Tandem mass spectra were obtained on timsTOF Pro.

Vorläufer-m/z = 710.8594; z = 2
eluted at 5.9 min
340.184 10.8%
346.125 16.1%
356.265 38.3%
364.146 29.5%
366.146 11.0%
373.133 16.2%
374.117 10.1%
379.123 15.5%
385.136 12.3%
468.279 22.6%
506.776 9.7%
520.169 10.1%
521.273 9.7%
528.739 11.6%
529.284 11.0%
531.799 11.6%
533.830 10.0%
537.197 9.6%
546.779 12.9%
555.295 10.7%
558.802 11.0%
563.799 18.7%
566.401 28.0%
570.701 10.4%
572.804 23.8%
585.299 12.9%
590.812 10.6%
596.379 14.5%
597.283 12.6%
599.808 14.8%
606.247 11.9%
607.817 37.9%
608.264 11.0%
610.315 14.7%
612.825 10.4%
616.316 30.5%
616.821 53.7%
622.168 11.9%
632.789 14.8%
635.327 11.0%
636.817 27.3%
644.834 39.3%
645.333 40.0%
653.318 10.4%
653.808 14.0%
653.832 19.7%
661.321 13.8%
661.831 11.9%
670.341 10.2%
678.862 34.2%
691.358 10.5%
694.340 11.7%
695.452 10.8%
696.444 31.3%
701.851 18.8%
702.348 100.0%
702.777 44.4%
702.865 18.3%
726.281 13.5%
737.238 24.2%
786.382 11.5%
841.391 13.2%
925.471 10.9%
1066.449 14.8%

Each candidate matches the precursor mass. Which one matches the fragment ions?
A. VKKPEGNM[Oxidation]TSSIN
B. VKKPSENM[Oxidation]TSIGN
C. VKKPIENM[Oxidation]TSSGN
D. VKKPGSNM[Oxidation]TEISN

The answer is C, VKKPIENM[Oxidation]TSSGN. Matching the b and y ions to the spectrum gives 4 for A, 5 for B, 11 for C and 4 for D.

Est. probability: 0.99
Annotation:
m/z 364.146: y4
m/z 726.281: y7
m/z 597.283: y11++
m/z 661.321: y12++
m/z 356.265: b3
m/z 566.401: b5
m/z 695.452: b6
m/z 529.284: b9++
m/z 572.804: b10++
m/z 616.316: b11++
m/z 644.834: b12++
m/z 563.799: b10-H2O++
m/z 607.817: b11-NH3++
m/z 678.862: prec-CH4SO++
m/z 701.851: prec-H2O++
m/z 702.348: prec-NH3++
m/z 340.184: internal PIE
m/z 468.279: internal KPIE
m/z 645.333: b12++ isotope